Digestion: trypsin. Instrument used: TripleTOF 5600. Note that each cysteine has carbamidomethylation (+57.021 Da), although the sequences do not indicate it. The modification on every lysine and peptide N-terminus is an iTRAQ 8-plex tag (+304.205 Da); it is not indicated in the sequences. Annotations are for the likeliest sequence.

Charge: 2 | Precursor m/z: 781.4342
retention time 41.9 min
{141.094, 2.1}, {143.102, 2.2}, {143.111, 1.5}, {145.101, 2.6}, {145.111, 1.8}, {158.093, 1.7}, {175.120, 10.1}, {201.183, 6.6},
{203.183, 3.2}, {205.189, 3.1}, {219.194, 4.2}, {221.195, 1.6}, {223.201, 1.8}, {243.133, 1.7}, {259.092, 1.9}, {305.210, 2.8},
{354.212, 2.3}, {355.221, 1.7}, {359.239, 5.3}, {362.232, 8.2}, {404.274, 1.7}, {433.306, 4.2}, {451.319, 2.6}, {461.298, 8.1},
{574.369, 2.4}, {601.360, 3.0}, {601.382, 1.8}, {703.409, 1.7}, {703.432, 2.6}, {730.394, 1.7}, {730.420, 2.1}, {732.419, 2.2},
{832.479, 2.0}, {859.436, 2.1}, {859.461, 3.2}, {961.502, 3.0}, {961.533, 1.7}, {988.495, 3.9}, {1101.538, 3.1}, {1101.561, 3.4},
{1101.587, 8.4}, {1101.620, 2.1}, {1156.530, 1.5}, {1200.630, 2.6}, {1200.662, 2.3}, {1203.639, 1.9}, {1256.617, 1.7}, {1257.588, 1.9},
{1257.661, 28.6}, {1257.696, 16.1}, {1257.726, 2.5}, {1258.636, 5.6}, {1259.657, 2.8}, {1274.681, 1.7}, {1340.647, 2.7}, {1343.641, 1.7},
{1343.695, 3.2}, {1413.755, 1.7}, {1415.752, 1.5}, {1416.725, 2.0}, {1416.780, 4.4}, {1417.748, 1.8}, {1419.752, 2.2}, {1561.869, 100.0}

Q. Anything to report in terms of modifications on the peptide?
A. No, there is none to report.

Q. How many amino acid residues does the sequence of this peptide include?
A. 11 residues.

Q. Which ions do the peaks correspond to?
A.
m/z 175.120: y1 +R
m/z 359.239: y3 +AI
m/z 601.360: y5 +LE
m/z 730.420: y6 +E
m/z 859.461: y7 +E
m/z 988.495: y8 +E
m/z 1101.587: y9 +L
m/z 1200.662: y10 +V
m/z 362.232: b1 +G
m/z 461.298: b2 +V
m/z 703.432: b4 +LE
m/z 832.479: b5 +E
m/z 961.502: b6 +E
m/z 1203.639: b8 +LE
m/z 1274.681: b9 +A
m/z 158.093: y1-NH3
m/z 433.306: a2
m/z 1561.869: prec

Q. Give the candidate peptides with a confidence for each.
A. {"GVLEEELEAIR": 0.99}

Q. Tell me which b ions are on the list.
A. b1, b2, b4, b5, b6, b8 and b9.

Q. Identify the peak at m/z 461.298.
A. m/z 461.298 is b2: the first 2 residues (GV), charge 1+.